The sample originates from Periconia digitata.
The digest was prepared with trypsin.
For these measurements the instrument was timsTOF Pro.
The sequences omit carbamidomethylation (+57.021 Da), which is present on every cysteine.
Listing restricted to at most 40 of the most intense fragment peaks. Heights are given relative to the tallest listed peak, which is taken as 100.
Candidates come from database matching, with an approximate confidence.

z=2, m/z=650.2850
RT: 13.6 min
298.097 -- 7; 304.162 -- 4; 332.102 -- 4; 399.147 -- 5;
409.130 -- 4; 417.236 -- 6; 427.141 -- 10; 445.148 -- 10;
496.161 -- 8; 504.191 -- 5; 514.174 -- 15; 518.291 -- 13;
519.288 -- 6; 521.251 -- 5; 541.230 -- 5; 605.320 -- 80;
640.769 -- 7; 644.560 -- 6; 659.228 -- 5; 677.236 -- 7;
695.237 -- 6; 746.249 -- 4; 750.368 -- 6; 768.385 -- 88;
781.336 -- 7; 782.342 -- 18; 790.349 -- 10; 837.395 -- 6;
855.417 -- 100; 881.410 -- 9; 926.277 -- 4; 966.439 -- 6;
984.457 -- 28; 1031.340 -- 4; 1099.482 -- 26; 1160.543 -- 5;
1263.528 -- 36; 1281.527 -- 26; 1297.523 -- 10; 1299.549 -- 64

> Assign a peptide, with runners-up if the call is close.
1. EADESYSTIER - 99%

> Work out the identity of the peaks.
y7 855.417; y6 768.385; y5 605.320; y8 984.457; y9 1099.482; b5-H2O 514.174; y4 518.291; b4-H2O 427.141; b6-H2O 677.236; y6-H2O 750.368; y8-H2O 966.439; y2 304.162

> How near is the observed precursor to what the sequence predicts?
The computed m/z is 650.2886; the error is therefore -5.5 ppm.

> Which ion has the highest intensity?
Assignment for m/z 855.417: y7, i.e. the last 7 residues (SYSTIER), charge 1+.

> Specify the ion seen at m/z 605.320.
The peak at m/z 605.320 belongs to y5, i.e. the last 5 residues (STIER), charge 1+.

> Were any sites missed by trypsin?
Missed cleavages: none.